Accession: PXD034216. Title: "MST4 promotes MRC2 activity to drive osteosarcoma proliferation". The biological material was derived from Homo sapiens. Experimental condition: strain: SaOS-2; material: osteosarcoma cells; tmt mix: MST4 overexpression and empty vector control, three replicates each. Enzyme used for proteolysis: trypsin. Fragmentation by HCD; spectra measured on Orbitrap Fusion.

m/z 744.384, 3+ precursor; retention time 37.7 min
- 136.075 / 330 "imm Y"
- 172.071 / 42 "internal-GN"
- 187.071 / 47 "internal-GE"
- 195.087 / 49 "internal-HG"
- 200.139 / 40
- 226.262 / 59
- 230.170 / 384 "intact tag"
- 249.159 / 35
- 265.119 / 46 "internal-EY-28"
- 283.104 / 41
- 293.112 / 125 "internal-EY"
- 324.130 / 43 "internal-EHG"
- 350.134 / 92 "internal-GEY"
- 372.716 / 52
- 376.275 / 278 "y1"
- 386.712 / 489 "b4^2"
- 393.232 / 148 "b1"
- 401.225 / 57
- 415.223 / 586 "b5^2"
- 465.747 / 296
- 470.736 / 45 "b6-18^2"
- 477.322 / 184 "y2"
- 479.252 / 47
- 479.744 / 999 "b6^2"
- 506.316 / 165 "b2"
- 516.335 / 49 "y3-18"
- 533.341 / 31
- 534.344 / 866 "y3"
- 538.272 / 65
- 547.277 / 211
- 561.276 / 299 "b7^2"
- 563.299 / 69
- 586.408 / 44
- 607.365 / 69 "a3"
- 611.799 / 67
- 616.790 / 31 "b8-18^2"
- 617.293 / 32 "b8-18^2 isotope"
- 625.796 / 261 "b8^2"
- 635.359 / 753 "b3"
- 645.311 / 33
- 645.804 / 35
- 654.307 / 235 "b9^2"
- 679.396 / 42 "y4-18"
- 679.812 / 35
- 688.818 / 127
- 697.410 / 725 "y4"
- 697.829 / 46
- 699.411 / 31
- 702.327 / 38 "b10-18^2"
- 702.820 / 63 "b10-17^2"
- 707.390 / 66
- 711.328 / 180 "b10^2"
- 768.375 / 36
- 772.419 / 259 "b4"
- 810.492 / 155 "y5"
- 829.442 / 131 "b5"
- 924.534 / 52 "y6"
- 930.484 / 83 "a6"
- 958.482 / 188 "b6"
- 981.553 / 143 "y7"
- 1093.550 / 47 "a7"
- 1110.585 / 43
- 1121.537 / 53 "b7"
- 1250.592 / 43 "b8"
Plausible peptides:
1) [TMT6plex]-YLEHGEYEGNLYGTK[TMT6plex]	firm
Modifications: a TMT 6/10/11-plex tag on the N-terminus and a TMT 6/10/11-plex tag on K15; Theoretical neutral mass: 2230.1312 Da; Share of listed intensity explained: 85%; Backbone bonds with an ion: 14 of 14; Source protein: Protein PALS2 (PALS2, Q9NZW5); Taxon: Homo sapiens; Order not fixed by the main ion series: none